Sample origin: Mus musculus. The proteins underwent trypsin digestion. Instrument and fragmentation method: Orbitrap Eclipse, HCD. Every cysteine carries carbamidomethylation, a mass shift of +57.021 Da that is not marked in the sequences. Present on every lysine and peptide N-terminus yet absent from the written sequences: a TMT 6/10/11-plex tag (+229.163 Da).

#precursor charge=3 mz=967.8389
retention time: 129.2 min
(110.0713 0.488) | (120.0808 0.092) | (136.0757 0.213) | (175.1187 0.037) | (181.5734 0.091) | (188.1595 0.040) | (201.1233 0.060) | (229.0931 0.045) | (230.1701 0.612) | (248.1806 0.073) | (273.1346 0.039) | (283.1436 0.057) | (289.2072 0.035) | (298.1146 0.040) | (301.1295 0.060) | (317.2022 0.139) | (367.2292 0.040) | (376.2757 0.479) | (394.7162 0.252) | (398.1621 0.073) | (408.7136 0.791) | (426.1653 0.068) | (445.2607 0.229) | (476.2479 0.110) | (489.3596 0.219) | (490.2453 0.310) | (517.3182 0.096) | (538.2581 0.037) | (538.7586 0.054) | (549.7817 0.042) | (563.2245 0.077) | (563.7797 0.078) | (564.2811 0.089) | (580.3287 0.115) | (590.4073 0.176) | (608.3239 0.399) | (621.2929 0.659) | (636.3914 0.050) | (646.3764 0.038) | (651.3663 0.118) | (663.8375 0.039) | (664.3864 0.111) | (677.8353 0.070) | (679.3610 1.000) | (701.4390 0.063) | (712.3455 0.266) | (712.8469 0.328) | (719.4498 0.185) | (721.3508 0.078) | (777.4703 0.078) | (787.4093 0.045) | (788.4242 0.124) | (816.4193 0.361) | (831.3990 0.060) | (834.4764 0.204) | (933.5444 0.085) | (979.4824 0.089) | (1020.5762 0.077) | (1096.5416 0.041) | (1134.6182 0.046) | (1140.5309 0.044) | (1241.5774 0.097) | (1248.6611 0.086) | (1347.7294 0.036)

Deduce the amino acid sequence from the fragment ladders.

Charge 3+ and m/z 967.8389 put the neutral mass of the precursor at 2900.495 Da.

Here is the y series, read from the C-terminus and starting from water plus a proton (19.018):
y1 376.2757: +357.2579 = K(+229.16)
y2 489.3596: +113.0839 = L/I
y3 590.4073: +101.0477 = T
y4 719.4498: +129.0425 = E
y5 834.4764: +115.0266 = D
y6 933.5444: +99.0680 = V
y7 1020.5762: +87.0318 = S
y8 1134.6182: +114.0420 = N
y9 1248.6611: +114.0429 = N
y10 1347.7294: +99.0683 = V
Step from the last y ion to MH+: 1553.77 = a gap (residues unknown)

b ladder from the N-terminus, baseline proton = 1.007:
b1 317.2022: +316.1949 = S with the terminal +229.16
b2 445.2607: +128.0585 = Q
b3 608.3239: +163.0632 = Y
b4 679.3610: +71.0371 = A
b5 816.4193: +137.0583 = H
b6 979.4824: +163.0631 = Y
b8 1241.5774: +262.0950 = tentatively D + F, or M + M, order unknown

From b 1241.5774, y 1347.7294 and the neutral mass: 313.20 = a gap (residues unknown)

Result: SQYAHY{262.0950}{313.20}VNNSVDETLK, incomplete where a mass is shown. Any L could be I.

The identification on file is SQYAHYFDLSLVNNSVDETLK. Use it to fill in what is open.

262.0950 = FD (calculated 262.095)
313.20 = LSL (calculated 313.200)
Whole peptide: calculated 2900.496 Da, measured 2900.495.

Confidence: confident
Fragment ions:
| m/z | ion |
|---|---|
| 679.3610 | b(4) |
| 408.7136 | b(5)^2 |
| 621.2929 | b(8)^2 |
| 230.1701 | cleaved tag |
| 110.0713 | H immonium |
| 376.2757 | y(1) |
| 608.3239 | b(3) |
| 816.4193 | b(5) |
| 712.8469 | b(10)-H2O^2 13C |
| 490.2453 | b(6)^2 |
| 712.3455 | b(10)-H2O^2 |
| 445.2607 | b(2) |
| 489.3596 | y(2) |
| 136.0757 | Y immonium |
| 834.4764 | y(5) |
| 719.4498 | y(4) |
| 590.4073 | y(3) |
| 317.2022 | b(1) |
| 788.4242 | a(5) |
| 651.3663 | a(4) |
| 580.3287 | a(3) |
| 1241.5774 | b(8) |
| 120.0808 | F immonium |
| 564.2811 | b(7)^2 13C |
| 979.4824 | b(6) |
| 1248.6611 | y(9) |
| 933.5444 | y(6) |
| 563.7797 | b(7)^2 |
| 721.3508 | b(10)^2 |
| 1020.5762 | y(7) |
| 563.2245 | internal-HYFD |
| 677.8353 | b(9)^2 |
| 426.1653 | internal-YFD |
| 701.4390 | y(4)-H2O |
| 201.1233 | internal-LS |
| 301.1295 | internal-HY |
| 1134.6182 | y(8) |
| 229.0931 | internal-NN |
| 273.1346 | internal-HY-CO |
| 1347.7294 | y(10) |
| 289.2072 | a(1) |